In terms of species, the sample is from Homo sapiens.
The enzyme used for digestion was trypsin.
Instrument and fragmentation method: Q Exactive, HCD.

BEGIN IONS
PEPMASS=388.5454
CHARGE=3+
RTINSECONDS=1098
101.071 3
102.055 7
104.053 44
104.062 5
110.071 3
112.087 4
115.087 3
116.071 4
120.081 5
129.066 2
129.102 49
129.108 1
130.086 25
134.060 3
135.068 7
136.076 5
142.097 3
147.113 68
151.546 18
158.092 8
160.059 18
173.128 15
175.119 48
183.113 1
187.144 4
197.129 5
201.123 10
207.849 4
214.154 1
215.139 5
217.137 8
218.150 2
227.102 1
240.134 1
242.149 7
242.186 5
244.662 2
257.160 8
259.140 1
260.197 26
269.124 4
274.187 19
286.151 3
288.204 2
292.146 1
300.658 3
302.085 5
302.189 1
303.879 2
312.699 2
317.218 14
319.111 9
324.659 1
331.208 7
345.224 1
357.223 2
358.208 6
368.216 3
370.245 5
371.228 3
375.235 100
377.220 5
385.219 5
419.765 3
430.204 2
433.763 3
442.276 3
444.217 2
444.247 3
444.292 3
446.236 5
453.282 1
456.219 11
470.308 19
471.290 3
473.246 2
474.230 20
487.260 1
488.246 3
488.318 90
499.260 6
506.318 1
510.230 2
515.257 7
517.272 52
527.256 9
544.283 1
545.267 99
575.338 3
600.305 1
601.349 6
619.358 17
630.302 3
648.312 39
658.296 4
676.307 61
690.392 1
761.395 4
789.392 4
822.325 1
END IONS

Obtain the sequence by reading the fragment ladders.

For the precursor at m/z 388.5454 in charge state 3+, the neutral mass is 1162.614 Da.

y series, read from the C-terminus, starting from water plus a proton (19.018):
y1 175.119: +156.101 = R
y2 274.187: +99.068 = V
y3 375.235: +101.048 = T
y4 488.318: +113.083 = L/I
y5 619.358: +131.040 = M
y6 690.392: +71.034 = A
What remains between the final y ion and the whole peptide (MH+)? 473.23 = a stretch that the mass alone does not identify

We read the b series from the N-terminus, starting from a proton (1.007):
b2 286.151: +285.144 = perhaps E + R, or V + W (order unknown)
b4 474.230: +188.079 = perhaps G + M, or S + T (order unknown)
b5 545.267: +71.037 = A
b6 676.307: +131.040 = M
b7 789.392: +113.085 = L/I
Whole peptide (MH+, less water) minus the last b ion: 356.22 = a stretch that the mass alone does not identify

Result: <285.144><188.079>AMLTVR, incomplete where a mass is shown. Mass does not tell L from I, so L stands for either.

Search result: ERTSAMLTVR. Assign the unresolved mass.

285.144 = ER (calculated 285.144)
188.079 = TS (calculated 188.080)
The peptide's calculated mass is 1162.613 Da.

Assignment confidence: confident, 99%
Assigned peaks:
175.119 → y1
274.187 → y2
375.235 → y3
488.318 → y4
244.662 → y4++
619.358 → y5
690.392 → y6
286.151 → b2
474.230 → b4
545.267 → b5
676.307 → b6
789.392 → b7
158.092 → y1-NH3
257.160 → y2-NH3
357.223 → y3-H2O
358.208 → y3-NH3
470.308 → y4-H2O
471.290 → y4-NH3
601.349 → y5-H2O
269.124 → b2-NH3
135.068 → b2-NH3++
456.219 → b4-H2O
527.256 → b5-H2O
658.296 → b6-H2O
102.055 → a1
446.236 → a4
517.272 → a5
648.312 → a6
761.395 → a7
173.128 → internal TV-CO
183.113 → internal TV-H2O
187.144 → internal LT-CO
197.129 → internal LT-H2O
201.123 → internal TV
215.139 → internal LT
104.053 → Imm-M
112.087 → Imm-R-NH3